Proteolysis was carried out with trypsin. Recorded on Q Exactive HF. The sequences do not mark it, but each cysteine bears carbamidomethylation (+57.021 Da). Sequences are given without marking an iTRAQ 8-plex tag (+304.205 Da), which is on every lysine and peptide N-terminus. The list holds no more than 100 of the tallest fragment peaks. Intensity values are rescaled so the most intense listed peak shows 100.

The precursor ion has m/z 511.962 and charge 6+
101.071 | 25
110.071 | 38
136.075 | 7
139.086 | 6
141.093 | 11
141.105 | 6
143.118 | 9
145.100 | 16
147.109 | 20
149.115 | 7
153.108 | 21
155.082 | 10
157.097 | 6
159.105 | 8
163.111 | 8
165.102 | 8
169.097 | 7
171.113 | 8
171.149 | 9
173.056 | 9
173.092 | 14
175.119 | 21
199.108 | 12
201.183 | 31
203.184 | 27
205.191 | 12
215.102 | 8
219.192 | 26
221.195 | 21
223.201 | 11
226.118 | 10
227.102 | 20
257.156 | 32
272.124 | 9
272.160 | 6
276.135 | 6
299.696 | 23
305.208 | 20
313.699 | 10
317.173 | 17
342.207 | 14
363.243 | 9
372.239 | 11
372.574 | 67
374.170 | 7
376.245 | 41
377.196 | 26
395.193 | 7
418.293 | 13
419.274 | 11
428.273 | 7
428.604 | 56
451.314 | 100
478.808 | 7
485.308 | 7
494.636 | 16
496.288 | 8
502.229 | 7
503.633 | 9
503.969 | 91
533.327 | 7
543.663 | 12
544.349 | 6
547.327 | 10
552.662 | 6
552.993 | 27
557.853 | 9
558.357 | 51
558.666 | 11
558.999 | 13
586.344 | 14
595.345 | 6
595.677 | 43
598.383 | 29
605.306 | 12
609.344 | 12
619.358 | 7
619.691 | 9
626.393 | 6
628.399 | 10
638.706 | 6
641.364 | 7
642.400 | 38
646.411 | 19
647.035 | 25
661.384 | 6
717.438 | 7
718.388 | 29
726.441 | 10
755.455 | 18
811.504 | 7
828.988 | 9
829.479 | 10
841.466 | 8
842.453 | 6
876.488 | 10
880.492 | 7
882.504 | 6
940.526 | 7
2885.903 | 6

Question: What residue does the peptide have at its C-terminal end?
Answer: Lysine (K)

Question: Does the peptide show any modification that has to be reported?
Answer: No modification to report.

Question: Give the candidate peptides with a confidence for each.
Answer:
  AHLGKPAPEFQATAVVDGAFK 0.99

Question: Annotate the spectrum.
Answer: {"101.071": "immonium Q", "110.071": "immonium H", "143.118": "int LG-CO", "155.082": "int AT-H2O", "169.097": "int PA", "171.113": "int LG", "173.056": "int DG", "173.092": "int AT", "199.108": "int PE-CO", "215.102": "int VD", "227.102": "int PE", "257.156": "b2^2", "272.124": "int VDG", "272.160": "int TAV", "276.135": "int FQ", "299.696": "y2^2", "313.699": "b3^2", "342.207": "b4^2", "372.574": "b5^3", "374.170": "int PEF", "376.245": "b1", "395.193": "int PAPE", "428.604": "b7^3", "451.314": "y1", "485.308": "a2", "502.229": "int PEFQ", "503.969": "b9^3", "552.993": "b10^3", "558.357": "b5^2", "595.677": "b11^3", "598.383": "y2", "619.358": "b12^3", "619.691": "b12^3 13C", "626.393": "b3", "642.400": "b7^2", "726.441": "y4", "755.455": "b9^2", "828.988": "b10^2", "841.466": "y5", "940.526": "y6"}

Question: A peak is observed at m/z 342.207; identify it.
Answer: m/z 342.207 is due to b4^2, that is, the first 4 residues (AHLG), charge 2+.

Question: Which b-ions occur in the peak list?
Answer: b1, b2, b3, b4, b5, b7, b9, b10, b11 and b12.